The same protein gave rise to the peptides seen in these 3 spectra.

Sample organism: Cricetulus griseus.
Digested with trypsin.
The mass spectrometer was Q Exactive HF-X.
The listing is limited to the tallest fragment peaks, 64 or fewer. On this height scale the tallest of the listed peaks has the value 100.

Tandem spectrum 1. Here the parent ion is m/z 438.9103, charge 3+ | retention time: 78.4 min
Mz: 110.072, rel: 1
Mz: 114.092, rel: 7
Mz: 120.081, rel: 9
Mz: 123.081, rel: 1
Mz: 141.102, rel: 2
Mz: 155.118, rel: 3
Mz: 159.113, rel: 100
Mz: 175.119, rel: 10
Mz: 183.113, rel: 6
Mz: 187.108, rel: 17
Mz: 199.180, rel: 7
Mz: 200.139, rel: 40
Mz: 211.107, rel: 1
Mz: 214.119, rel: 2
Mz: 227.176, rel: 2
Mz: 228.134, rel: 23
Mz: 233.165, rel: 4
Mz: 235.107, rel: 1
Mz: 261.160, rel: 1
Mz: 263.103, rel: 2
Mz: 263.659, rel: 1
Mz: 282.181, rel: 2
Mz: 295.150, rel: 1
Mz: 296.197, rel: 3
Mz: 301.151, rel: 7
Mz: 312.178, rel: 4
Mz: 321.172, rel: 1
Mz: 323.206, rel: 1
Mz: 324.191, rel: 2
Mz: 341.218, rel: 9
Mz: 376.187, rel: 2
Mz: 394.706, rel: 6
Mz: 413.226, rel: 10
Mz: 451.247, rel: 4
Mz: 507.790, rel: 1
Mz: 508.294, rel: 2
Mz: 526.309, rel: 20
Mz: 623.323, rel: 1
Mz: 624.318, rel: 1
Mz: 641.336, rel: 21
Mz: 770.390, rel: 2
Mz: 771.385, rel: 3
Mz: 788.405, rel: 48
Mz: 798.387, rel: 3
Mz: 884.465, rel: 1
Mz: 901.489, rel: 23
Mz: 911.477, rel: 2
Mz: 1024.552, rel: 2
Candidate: SVNLIFN(deam)LTHR (prob. 0.99)
Fragment ions:
- a2, 159.113
- y6, 788.405
- NL-CO internal, 200.139
- NL internal, 228.134
- y7, 901.489
- y5, 641.336
- y4, 526.309
- b2, 187.108
- y1, 175.119
- y3, 413.226
- NLI internal, 341.218
- imm F, 120.081
- LI-CO internal, 199.180
- b3, 301.151
- y6(2+), 394.706
- y2, 312.178
- y7(2+), 451.247
- IF-CO internal, 233.165
- y6-NH3, 771.385
- LI internal, 227.176
- VN internal, 214.119
- y6-H2O, 770.390
- IFN(deam) internal, 376.187
- FN(deam) internal, 263.103
- y4-H2O, 508.294
- y2-NH3, 295.150
- IF internal, 261.160
- imm H, 110.072
- y8(2+), 507.790
- y7-NH3, 884.465
- y4(2+), 263.659
- y5(2+), 321.172
- y5-H2O, 623.323
- FN(deam)-CO internal, 235.107

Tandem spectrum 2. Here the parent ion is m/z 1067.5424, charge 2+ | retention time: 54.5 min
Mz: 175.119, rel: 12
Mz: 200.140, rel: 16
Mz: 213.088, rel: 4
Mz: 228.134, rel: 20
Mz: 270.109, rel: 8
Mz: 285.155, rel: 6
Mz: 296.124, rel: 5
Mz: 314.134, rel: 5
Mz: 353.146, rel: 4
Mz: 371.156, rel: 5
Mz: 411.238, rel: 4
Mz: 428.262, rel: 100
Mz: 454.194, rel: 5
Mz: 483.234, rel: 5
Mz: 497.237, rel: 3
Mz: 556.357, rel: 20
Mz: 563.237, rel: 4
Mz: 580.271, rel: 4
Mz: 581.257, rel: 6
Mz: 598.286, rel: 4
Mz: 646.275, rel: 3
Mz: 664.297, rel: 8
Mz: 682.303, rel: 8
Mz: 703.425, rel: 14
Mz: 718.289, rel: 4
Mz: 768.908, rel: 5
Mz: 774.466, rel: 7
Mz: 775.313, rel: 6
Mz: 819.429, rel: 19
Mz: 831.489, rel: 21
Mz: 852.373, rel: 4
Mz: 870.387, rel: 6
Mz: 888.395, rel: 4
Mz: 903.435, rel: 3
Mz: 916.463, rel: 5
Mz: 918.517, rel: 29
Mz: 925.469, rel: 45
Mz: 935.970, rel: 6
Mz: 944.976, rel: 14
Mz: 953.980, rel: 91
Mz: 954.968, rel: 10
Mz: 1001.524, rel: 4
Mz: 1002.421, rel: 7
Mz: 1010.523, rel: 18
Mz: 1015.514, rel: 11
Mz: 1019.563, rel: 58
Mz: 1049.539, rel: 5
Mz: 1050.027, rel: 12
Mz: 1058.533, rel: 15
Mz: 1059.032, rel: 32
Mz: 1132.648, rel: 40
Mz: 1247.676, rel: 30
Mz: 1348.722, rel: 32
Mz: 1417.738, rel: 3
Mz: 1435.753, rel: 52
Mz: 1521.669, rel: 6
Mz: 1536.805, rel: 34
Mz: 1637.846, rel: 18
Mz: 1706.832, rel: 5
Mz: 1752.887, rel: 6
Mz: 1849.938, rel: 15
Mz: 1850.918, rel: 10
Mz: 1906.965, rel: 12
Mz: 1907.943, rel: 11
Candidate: NLGPN(deam)TTSTN(deam)ITSGAFKPGVR (prob. 0.99)
Fragment ions:
- y4, 428.262
- y19(2+), 953.980
- y10, 1019.563
- y14, 1435.753
- y18(2+), 925.469
- y11, 1132.648
- y15, 1536.805
- y13, 1348.722
- precursor-NH3(2+), 1059.032
- y12, 1247.676
- y9, 918.517
- y8, 831.489
- b2, 228.134
- y5, 556.357
- y16(2+), 819.429
- y16, 1637.846
- y20(2+), 1010.523
- a2, 200.140
- y18, 1849.938
- precursor-H2O(2+), 1058.533
- y6, 703.425
- y19-H2O(2+), 944.976
- y19, 1906.965
- y1, 175.119
- b7-NH3, 682.303
- GPN(deam) internal, 270.109
- y7, 774.466
- b6-NH3, 581.257
- b3, 285.155
- y17, 1752.887
- b9-NH3, 870.387
- y18-H2O(2+), 916.463
- PN(deam)T-H2O internal, 296.124
- b17, 1706.832
- GPN(deam)T internal, 371.156
- PN(deam)T internal, 314.134
- y15(2+), 768.908
- y20-H2O(2+), 1001.524
- b6-H2O, 580.271
- PN(deam) internal, 213.088
- b6, 598.286
- y4-NH3, 411.238
- y14-H2O, 1417.738
- b5, 497.237

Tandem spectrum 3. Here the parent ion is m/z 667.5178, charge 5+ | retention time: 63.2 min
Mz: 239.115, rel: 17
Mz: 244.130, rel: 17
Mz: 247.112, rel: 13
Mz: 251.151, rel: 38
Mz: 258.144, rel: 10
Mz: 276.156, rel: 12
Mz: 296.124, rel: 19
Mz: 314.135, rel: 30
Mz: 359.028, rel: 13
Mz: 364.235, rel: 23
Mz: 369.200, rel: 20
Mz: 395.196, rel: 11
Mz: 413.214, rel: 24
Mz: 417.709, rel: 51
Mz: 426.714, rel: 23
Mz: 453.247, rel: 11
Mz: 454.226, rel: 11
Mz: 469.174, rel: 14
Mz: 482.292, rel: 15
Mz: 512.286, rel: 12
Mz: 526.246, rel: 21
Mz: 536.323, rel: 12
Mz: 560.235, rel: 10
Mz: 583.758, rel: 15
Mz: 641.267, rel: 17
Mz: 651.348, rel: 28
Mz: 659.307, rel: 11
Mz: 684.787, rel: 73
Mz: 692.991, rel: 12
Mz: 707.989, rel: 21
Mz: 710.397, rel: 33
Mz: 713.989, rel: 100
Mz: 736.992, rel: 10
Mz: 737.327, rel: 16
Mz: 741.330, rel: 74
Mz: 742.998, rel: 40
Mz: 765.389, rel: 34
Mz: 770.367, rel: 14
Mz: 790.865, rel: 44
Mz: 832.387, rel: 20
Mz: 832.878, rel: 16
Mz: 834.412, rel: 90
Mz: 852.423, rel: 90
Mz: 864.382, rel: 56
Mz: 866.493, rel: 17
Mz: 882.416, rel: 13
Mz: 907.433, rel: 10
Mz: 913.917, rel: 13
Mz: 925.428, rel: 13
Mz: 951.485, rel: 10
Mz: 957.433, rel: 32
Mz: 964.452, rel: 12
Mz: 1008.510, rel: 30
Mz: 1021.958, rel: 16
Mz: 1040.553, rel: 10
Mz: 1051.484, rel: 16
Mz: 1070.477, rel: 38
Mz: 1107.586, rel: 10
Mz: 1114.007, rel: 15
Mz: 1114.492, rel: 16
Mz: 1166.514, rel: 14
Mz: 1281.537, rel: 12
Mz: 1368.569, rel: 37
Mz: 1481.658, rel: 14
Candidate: IHITAN(deam)NSVGVSPESVM(ox)VLSN(deam)DSGHEEVHEK (prob. 0.95)
Fragment ions:
- y19(3+), 713.989
- b8, 852.423
- b8-H2O, 834.412
- y13(2+), 741.330
- y12(2+), 684.787
- y15(2+), 864.382
- b8-H2O(2+), 417.709
- y14(2+), 790.865
- y20(3+), 742.998
- b2, 251.151
- y19(2+), 1070.477
- y12, 1368.569
- b7, 765.389
- y17(2+), 957.433
- b10, 1008.510
- SPE internal, 314.135
- b6, 651.348
- y3, 413.214
- b8(2+), 426.714
- b3, 364.235
- y9(2+), 526.246
- y15-CH4SO(2+), 832.387
- SPE-H2O internal, 296.124
- y11(2+), 641.267
- SVG internal, 244.130
- y18(2+), 1021.958
- y9, 1051.484
- y10(2+), 583.758
- y20(2+), 1114.007
- y13, 1481.658
- y10, 1166.514
- y6, 770.367
- y17-CH4SO(2+), 925.428
- VM(ox) internal, 247.112
- y16(2+), 913.917
- y11, 1281.537
- y4, 512.286
- b5, 536.323
- y2, 276.156
- y8, 964.452
- PESVM(ox)V internal, 659.307
- y7, 907.433
- b9, 951.485
- b11, 1107.586
- y2-H2O, 258.144

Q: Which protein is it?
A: Oncostatin-M-specific receptor subunit beta (Osmr, A0A9J7JFG1).

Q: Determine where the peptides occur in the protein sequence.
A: SVNLIFNLTHR (328-338), IHITANNSVGVSPESVMVLSNDSGHEEVHEK (513-543), NLGPNTTSTNITSGAFKPGVR (585-605).

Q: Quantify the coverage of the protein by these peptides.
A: A total of 63 of 984 residues (6%).